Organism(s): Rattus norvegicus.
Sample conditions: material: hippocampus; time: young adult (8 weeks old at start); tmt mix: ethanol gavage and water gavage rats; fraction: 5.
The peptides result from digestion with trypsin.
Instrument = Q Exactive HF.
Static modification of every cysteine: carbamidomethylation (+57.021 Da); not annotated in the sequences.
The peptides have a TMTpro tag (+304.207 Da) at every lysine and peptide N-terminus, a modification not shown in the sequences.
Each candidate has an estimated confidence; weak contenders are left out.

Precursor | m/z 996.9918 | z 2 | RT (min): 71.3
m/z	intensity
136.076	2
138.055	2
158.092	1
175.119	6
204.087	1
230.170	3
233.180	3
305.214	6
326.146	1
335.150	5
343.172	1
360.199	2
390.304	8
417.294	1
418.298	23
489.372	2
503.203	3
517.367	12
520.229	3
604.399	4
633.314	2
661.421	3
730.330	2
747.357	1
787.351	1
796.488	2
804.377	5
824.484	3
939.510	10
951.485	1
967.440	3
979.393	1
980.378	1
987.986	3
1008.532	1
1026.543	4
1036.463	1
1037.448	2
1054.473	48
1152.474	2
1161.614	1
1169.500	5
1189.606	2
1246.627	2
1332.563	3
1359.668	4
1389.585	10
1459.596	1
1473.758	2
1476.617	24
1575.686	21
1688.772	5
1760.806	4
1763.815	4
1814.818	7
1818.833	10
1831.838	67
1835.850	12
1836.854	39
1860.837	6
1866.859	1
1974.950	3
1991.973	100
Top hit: LVSGYDSYGNICGQR
Conf.: secure
Runners-up: none found
Mods: only the fixed ones
Molecular formula: C79[13C]7H134N22[15N]2O28S
Calculated mass: 1991.9696 Da
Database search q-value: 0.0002
Organism: Rattus norvegicus
Neutral mass: 1991.969 Da
Order not fixed by the main ion series: G13-Q14
Assigned peaks: imm Y = 136.08; y_1-NH3 = 158.09; y_1 = 175.12; tag ion = 305.21; y_3-NH3 = 343.17; y_3 = 360.20; a_1 = 390.30; b_1 = 418.30; a_2 = 489.37; y_4-NH3 = 503.20; b_2 = 517.37; y_4 = 520.23; b_3 = 604.40; y_5 = 633.31; b_4 = 661.42; y_6-NH3 = 730.33; y_6 = 747.36; y_7-NH3 = 787.35; a_5 = 796.49; y_7 = 804.38; b_5 = 824.48; b_6 = 939.51; y_8 = 967.44; prec-H2O++ = 987.99; b_7-H2O = 1008.53; b_7 = 1026.54; y_9-H2O = 1036.46; y_9-NH3 = 1037.45; y_9 = 1054.47; y_10-NH3 = 1152.47; a_8 = 1161.61; y_10 = 1169.50; b_8 = 1189.61; b_9 = 1246.63; y_11 = 1332.56; y_12 = 1389.59; y_13-NH3 = 1459.60; b_11 = 1473.76; y_13 = 1476.62; y_14 = 1575.69